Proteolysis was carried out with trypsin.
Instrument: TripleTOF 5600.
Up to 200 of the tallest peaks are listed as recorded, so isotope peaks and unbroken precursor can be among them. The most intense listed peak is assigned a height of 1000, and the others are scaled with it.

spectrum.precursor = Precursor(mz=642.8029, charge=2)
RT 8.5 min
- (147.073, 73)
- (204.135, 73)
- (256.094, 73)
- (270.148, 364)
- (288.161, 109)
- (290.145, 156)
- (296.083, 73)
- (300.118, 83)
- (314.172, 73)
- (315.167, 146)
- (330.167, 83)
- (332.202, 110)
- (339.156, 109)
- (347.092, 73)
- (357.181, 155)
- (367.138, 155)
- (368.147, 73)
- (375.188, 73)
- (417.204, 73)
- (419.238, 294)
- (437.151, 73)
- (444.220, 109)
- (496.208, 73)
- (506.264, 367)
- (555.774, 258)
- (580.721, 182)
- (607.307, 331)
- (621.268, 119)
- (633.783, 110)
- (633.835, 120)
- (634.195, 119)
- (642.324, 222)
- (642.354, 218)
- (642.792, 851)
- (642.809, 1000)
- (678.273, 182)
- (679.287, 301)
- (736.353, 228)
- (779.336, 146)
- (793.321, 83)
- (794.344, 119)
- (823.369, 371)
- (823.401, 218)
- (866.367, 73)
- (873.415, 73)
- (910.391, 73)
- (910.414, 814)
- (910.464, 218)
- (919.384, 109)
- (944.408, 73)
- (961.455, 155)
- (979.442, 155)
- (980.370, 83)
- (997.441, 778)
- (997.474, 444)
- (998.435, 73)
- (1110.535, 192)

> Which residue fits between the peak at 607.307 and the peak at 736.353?
A gap of 129.046 fits glutamate (E), residue mass 129.043.

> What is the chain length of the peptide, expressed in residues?
It contains 13 residues.

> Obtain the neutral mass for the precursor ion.
1283.591 Da. Working: subtract the proton mass 1.00728 from the m/z, then multiply by 2.

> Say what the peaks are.
204.14,y2
506.26,y5
607.31,y6
736.35,y7
823.37,y8
910.41,y9
997.44,y10
1110.54,y11
555.77,y11^2+
288.16,b3
375.19,b4
779.34,b8
866.37,b9
315.17,y3-NH3
979.44,y10-H2O
270.15,b3-H2O
357.18,b4-H2O
633.78,precursor-H2O^2+

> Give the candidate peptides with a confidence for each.
SSLSSSETSSQGK
Reliability: 0.99

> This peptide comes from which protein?
Enoyl-CoA delta isomerase 2 (Eci3, A0A0G2K277, Rattus norvegicus), residues 79 to 91; it is shared, with other genes numbering 1.

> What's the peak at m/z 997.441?
The ion at m/z 997.441 is y10, corresponding to the last 10 residues (SSSETSSQGK), charge 1+.

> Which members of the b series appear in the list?
b3, b4, b8 and b9.

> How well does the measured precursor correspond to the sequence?
Taking 642.7993 as the calculated m/z, the error equals +5.6 ppm.